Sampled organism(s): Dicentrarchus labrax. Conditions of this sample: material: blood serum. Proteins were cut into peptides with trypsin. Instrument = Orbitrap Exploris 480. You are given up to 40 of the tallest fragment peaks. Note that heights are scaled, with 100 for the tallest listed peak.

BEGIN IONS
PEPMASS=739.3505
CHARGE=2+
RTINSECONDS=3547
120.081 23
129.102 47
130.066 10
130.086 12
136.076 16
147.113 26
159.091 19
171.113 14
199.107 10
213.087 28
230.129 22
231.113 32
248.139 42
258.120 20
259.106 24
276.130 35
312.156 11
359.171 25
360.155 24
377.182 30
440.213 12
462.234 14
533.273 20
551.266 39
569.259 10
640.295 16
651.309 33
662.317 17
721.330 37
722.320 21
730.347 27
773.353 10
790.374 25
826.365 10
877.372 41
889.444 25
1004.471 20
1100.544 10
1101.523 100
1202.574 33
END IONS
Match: QFTPDVQEAWQ(+0.98)K (98%)
PTMs: deamidation on Q11; Calculated monoisotopic mass: 1476.6885 Da; Explained intensity: 71%; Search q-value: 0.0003; Precursor neutral mass: 1476.686 Da
Annotated peaks:
1101.523  y9
129.102  y1-H2O
248.139  a2
551.266  y9²⁺
1202.574  y10
377.182  b3
213.087  int(PD)
730.347  prec-H2O²⁺
147.113  y1
359.171  b3-H2O
889.444  y7
790.374  y6
259.106  b2-NH3
360.155  b3-NH3
120.081  imm F
533.273  y4
1004.471  y8
159.091  imm W
662.317  y5
640.295  int(PDVQEA)
462.234  y3
171.113  int(TP-CO)
440.213  int(PDVQ)
130.086  y1-NH3
312.156  int(PDV)
199.107  int(TP)
773.353  y6-NH3
569.259  int(PDVQE)